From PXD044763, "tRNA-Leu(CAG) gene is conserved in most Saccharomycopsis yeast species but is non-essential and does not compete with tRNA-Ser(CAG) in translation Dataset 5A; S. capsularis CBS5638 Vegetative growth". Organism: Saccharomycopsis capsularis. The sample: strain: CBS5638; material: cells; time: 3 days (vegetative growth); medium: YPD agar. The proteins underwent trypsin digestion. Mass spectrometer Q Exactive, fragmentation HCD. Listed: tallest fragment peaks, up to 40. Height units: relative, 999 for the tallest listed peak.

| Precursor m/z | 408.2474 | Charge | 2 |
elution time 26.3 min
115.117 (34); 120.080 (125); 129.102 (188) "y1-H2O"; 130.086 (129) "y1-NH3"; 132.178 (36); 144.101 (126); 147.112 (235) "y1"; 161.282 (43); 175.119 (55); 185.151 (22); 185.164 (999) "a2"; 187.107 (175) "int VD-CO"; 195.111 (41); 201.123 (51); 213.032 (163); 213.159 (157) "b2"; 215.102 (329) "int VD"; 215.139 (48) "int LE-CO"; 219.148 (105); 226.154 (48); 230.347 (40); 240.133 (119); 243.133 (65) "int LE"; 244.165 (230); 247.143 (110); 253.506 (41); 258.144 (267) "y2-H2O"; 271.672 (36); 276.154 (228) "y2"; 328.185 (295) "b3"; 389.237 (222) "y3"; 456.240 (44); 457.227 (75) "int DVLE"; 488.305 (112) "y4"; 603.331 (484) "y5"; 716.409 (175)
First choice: IVDVLEK
Certainty: 98%
Molecular formula: C37H66N8O12; Monoisotopic mass: 814.4800 Da; Precursor mass error: +0.3 ppm; Intensity explained: 71%; Backbone bonds with an ion: 5 of 6; Source protein: Vps41 protein (DASC09_051140, A0AAV5QSQ1); Order not fixed by the main ion series: I1-V2